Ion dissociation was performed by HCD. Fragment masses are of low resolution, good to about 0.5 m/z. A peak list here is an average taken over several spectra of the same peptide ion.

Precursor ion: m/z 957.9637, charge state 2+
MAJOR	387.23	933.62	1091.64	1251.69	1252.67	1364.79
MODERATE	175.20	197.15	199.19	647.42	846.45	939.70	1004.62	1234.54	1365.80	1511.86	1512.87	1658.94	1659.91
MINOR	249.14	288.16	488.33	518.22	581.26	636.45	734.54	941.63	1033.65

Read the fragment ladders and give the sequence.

Converting the precursor at m/z 957.9637 (2+) to neutral mass gives 1913.913 Da.

y series | from C-terminus | start H2O + H+ (19.018):
y1 175.20: +156.18 = R
y? 846.45: +671.25 = a gap, left open
y? 933.62: +87.17 = S
y? 1004.62: +71.00 = A
y? 1091.64: +87.02 = S
y? 1251.69: +160.05 = maybe C + G; order not shown
y? 1364.79: +113.10 = L/I
y? 1511.86: +147.07 = F
y? 1658.94: +147.08 = F
From the final y ion to the whole peptide (MH+): 255.98 = perhaps K/Q + K/Q

Combined: <255.98>FFL<160.05>SAS<671.25>R. These steps give only the mass of each gap. Leu and Ile weigh the same, so both are written L.

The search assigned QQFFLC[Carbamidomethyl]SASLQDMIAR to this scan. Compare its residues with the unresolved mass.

The gap of 255.98 is QQ, calculated 256.117.
The gap of 160.05 is C[Carbamidomethyl], calculated 160.031.
The gap of 671.25 is LQDMIA, calculated 671.331.
Whole peptide: calculated 1913.913 Da, measured 1913.913.

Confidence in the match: near certain
Peak annotations: 175.20 [y1] | 846.45 [y7] | 933.62 [y8] | 1004.62 [y9] | 1091.64 [y10] | 1251.69 [y11] | 1364.79 [y12] | 1511.86 [y13] | 1658.94 [y14] | 1234.54 [y11-NH3] | 387.23 [b3-NH3] | 647.42 [b5-NH3] | 636.45 [a5] | 1252.67 [y11 isotope] | 1365.80 [y12 isotope] | 1512.87 [y13 isotope] | 1659.91 [y14 isotope]